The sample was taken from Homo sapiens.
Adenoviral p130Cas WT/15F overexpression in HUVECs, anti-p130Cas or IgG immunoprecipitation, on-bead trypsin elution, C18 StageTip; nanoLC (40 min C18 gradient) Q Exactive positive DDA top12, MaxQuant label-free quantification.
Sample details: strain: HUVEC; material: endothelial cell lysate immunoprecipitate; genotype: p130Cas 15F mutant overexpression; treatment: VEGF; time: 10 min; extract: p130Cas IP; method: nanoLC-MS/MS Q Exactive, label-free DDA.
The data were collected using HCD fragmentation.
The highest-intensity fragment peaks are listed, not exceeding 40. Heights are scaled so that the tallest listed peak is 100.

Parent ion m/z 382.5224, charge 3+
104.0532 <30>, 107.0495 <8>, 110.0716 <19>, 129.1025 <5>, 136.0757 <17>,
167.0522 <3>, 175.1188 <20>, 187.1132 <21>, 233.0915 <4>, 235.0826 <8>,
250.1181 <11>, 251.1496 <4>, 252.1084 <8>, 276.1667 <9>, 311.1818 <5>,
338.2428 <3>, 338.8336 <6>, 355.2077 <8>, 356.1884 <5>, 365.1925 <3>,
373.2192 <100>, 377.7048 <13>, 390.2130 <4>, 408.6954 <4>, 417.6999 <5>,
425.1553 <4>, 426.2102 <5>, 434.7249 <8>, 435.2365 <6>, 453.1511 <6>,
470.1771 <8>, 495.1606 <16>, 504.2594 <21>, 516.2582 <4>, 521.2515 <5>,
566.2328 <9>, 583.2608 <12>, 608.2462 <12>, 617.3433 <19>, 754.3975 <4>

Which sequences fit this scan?
1. NYNHLMPTR, probability 99%

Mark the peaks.
mz,ion
104.0532,immonium M
110.0716,immonium H
136.0757,immonium Y
175.1188,y1
187.1132,y3 2+
250.1181,a2
251.1496,HL internal
252.1084,NH internal
276.1667,y2
355.2077,y3-H2O
356.1884,y3-NH3
365.1925,NHL internal
373.2192,y3
377.7048,y6 2+
426.2102,y7-NH3 2+
434.7249,y7 2+
504.2594,y4
516.2582,y8 2+
617.3433,y5
754.3975,y6

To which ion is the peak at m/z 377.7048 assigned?
m/z 377.7048 is y6 2+: the last 6 residues (HLMPTR), charge 2+.

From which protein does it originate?
Large ribosomal subunit protein eL27 (RPL27, P61353), residues 76 to 84.